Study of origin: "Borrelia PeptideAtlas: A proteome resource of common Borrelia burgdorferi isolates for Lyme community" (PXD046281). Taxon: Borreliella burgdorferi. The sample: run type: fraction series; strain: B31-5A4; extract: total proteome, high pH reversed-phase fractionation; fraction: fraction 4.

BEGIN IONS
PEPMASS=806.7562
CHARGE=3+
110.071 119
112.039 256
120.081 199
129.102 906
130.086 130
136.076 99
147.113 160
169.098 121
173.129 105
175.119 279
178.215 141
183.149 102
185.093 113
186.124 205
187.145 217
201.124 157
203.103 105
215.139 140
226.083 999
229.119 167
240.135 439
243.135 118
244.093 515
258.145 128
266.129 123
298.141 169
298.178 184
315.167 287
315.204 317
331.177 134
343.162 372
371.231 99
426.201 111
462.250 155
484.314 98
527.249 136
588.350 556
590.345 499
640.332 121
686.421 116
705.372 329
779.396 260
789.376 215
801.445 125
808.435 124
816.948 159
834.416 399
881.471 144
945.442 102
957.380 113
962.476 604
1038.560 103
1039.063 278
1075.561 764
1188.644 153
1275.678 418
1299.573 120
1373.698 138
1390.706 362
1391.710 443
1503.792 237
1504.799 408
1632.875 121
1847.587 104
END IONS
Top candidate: (+42.01)-SNVTTIEKLDSILQEDKWTR (confidence 0.99)
PTMs: acetylation on the N-terminus | Elemental formula: C105H172N28O37 | Bond coverage: 13 of 19 | Precursor neutral mass: 2417.247 Da | Order taken from the database: S1-N2, T4-K8, W18-T19
What each peak is:
- y1, 175.119
- y3, 462.250
- y4, 590.345
- y5, 705.372
- y6, 834.416
- y7, 962.476
- y8, 1075.561
- y9, 1188.644
- y10, 1275.678
- y11, 1390.706
- y12, 1503.792
- y17^2, 1038.560
- b2, 244.093
- b3, 343.162
- y7-17, 945.442
- b2-18, 226.083
- b4-18, 426.201
- b5-18, 527.249
- b6-18, 640.332
- a3, 315.167
- internal VT-28, 173.129
- internal TT-18, 185.093
- internal TI-28, 187.145
- internal VT, 201.124
- internal TT, 203.103
- internal TI, 215.139
- internal LD, 229.119
- internal EK-18, 240.135
- internal IE, 243.135
- internal EK, 258.145
- internal IEK, 371.231
- internal IEKL, 484.314
- y11 13C, 1391.710
- y12 13C, 1504.799